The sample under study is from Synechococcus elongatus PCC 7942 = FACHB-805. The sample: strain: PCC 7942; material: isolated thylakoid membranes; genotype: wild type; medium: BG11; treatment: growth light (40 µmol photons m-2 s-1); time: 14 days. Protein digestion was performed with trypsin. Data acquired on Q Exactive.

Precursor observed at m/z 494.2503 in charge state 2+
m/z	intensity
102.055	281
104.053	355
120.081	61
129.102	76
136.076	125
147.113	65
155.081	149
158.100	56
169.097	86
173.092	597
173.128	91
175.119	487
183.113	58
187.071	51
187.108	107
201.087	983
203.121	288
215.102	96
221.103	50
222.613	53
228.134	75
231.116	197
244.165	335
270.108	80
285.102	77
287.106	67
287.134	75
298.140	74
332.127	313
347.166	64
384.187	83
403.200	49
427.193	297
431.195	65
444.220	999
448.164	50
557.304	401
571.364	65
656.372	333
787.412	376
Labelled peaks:
y1 175.119
y3 347.166
y4 444.220
y4++ 222.613
y5 557.304
y6 656.372
y7 787.412
b2 201.087
b3 332.127
b4 431.195
y4-NH3 427.193
a2 173.092
a4 403.200
int. PG 155.081
int. MV-CO 203.121
int. MV 231.116
int. PGD 270.108
immonium E 102.055
immonium M 104.053
Proposed sequence: AEMVIPGDR
Confidence: firm
Formula: C41H70N12O14S; Calculated mass: 986.4855 Da; Precursor mass error: +0.5 ppm; Explained intensity: 78%; Bond coverage: 6 of 8; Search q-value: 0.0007; Protein's organism: Synechococcus elongatus; Termini: one end was not made by the enzyme; Residues the ladder does not order: A1-E2, G7-D8